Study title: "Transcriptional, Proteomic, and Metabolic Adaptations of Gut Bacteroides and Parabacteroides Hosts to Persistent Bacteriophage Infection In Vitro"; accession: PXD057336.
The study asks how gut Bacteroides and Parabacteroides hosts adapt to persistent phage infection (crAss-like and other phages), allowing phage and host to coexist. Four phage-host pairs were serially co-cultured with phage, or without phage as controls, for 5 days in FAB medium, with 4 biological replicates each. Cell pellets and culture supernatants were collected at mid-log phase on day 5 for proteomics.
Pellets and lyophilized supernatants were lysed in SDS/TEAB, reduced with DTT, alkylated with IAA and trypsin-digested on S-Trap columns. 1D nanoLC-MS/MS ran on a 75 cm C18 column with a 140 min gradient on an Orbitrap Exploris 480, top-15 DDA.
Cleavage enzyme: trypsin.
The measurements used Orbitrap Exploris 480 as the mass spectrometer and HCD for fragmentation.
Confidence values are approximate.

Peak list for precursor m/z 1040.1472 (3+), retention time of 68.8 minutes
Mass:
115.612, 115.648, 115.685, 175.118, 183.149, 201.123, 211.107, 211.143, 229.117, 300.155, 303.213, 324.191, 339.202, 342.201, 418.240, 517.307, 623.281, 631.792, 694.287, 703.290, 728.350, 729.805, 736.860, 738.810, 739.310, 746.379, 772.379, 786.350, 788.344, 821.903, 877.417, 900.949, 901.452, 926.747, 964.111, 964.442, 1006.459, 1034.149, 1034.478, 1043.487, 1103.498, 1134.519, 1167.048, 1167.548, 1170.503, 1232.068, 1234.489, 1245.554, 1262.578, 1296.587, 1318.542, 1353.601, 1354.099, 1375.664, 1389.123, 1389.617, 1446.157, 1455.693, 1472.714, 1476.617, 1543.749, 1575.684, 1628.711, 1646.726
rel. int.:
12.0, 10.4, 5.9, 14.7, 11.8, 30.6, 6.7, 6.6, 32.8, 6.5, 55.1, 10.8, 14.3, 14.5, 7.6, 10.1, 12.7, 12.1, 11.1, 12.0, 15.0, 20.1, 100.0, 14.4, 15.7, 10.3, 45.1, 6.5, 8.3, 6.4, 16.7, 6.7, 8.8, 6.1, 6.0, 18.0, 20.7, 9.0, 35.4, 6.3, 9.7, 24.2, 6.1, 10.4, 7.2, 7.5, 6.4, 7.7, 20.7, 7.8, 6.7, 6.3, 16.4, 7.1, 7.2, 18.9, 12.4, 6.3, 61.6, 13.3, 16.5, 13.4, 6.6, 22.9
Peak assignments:
m/z 175.118: y1
m/z 183.149: PI-CO internal
m/z 201.123: a2
m/z 211.107: b2-H2O
m/z 211.143: PI internal
m/z 229.117: b2
m/z 300.155: LAD internal
m/z 303.213: y2
m/z 324.191: b3-H2O
m/z 339.202: PIQ internal
m/z 342.201: b3
m/z 418.240: y3
m/z 517.307: y4
m/z 623.281: y10-NH3 2+
m/z 631.792: y10 2+
m/z 694.287: b12-H2O 2+
m/z 703.290: b12 2+
m/z 728.350: y12-NH3 2+
m/z 729.805: b13-H2O 2+
m/z 736.860: y12 2+
m/z 738.810: b13 2+
m/z 739.310: b13 2+ 13C
m/z 746.379: y6
m/z 772.379: y13 2+
m/z 786.350: b7
m/z 788.344: b14 2+
m/z 877.417: y7
m/z 900.949: y16 2+
m/z 901.452: y16 2+ 13C
m/z 964.111: y25 3+
m/z 964.442: y25 3+ 13C
m/z 1006.459: y8
m/z 1034.149: precursor-H2O 3+
m/z 1034.478: precursor-NH3 3+
m/z 1043.487: b9
m/z 1134.519: y9
m/z 1167.048: y20 2+
m/z 1167.548: y20 2+ 13C
m/z 1245.554: y10-NH3
m/z 1262.578: y10
m/z 1318.542: b11
m/z 1353.601: y23 2+
m/z 1354.099: y23 2+ 13C
m/z 1375.664: y11
m/z 1389.123: y24 2+
m/z 1389.617: y24 2+ 13C
m/z 1455.693: y12-NH3
m/z 1472.714: y12
m/z 1476.617: b13
m/z 1543.749: y13
m/z 1575.684: b14
m/z 1628.711: b15-H2O
m/z 1646.726: b15
Candidates, best first: {"EVLADEEKEC(+57.02)DSAVAPIQQEMNDVDKR": 0.99}
Mods: carbamidomethylation on C10 | Mass error: -1.1 ppm | Intensity explained: 91% | Bond coverage: 20 of 26 | Precursor neutral mass: 3117.420 Da | Residues the ladder does not order: E1-V2, D5-E7, K8-E9, C10-D11, N22-D23